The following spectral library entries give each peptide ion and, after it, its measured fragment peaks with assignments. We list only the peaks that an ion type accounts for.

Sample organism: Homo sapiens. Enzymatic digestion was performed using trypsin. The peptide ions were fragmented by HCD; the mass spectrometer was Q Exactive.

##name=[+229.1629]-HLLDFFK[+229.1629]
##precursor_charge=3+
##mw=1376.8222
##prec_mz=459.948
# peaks
(120.0809,54) Imm-F
(184.1181,6) b1++
(199.1802,2) int. LL-CO
(201.1232,1) int. LD-CO
(227.1750,1) int. LL
(229.1180,2) int. LD
(230.1701,50) whole tag
(240.6599,4) b2++
(262.1756,1) y2++
(297.2022,1) b3++
(339.2340,19) a1+
(342.2017,1) int. LLD
(354.7155,15) b4++
(359.2489,2) y1-NH3+
(367.2290,100) b1+
(376.2755,59) y1+
(452.3180,8) a2+
(480.3130,48) b2+
(523.3441,48) y2+
(593.3975,6) b3+
(670.4127,14) y3+
(708.4242,28) b4+
(767.4261,1) y4-H2O+
(785.4392,12) y4+
(855.4911,1) b5+
(898.5248,1) y5+
Assignment confidence: 0.98

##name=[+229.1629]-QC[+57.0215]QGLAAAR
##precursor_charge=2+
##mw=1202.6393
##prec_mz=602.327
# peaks
(158.0922,32) y1-NH3+
(175.1189,100) y1+
(229.1290,8) y2-NH3+
(230.1698,92) whole tag
(300.1670,9) y3-NH3+
(330.2335,51) a1+
(358.2288,33) b1+
(558.3359,14) y6+
(646.3212,13) b3+
(686.3966,9) y7+
(703.3395,57) b4+
(816.4260,46) b5+
(846.4246,32) y8+
(887.4584,36) b6+
(958.4990,18) b7+
Assignment confidence: 0.99

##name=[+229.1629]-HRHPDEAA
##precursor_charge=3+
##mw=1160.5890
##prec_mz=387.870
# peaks
(161.0920,5) y2+
(230.1701,9) whole tag
(262.1685,11) b2++
(322.1849,9) b3-NH3++
(330.6982,26) b3++
(342.1297,5) int. PDE
(367.2286,5) b1+
(379.2245,1) b4++
(413.1656,1) int. PDEA
(427.7297,2) b5-H2O++
(428.2251,13) b5-NH3++
(436.7380,100) b5++
(492.7474,3) b6-NH3++
(501.2596,24) b6++
(506.3028,7) b2-NH3+
(523.3302,15) b2+
(643.3608,9) b3-NH3+
(660.3906,2) b3+
Assignment confidence: 0.98

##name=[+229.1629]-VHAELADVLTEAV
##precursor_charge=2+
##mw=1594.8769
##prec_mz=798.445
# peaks
(173.0923,1) int. AE-CO
(189.1233,2) y2+
(197.1285,3) int. LT-H2O
(201.0871,2) int. AE
(203.1027,3) int. TE-CO
(213.0872,1) int. TE-H2O
(215.1392,2) int. LT
(230.1701,9) whole tag
(231.0975,6) int. TE
(300.1556,3) y3-H2O+
(301.2435,2) a1+
(302.1349,2) int. TEA
(329.2385,5) b1+
(425.7527,11) b6++
(466.2974,9) b2+
(474.2612,4) b7-H2O++
(483.2660,100) b7++
(532.8007,6) b8++
(537.3351,6) b3+
(630.8611,2) b10-H2O++
(638.3777,1) a4+
(666.3773,15) b4+
(751.4659,1) a5+
(779.4616,7) b5+
(850.4995,5) b6+
(965.5253,25) b7+
(1036.5969,1) a8+
(1064.5924,6) b8+
(1177.6750,1) b9+
Assignment confidence: 0.99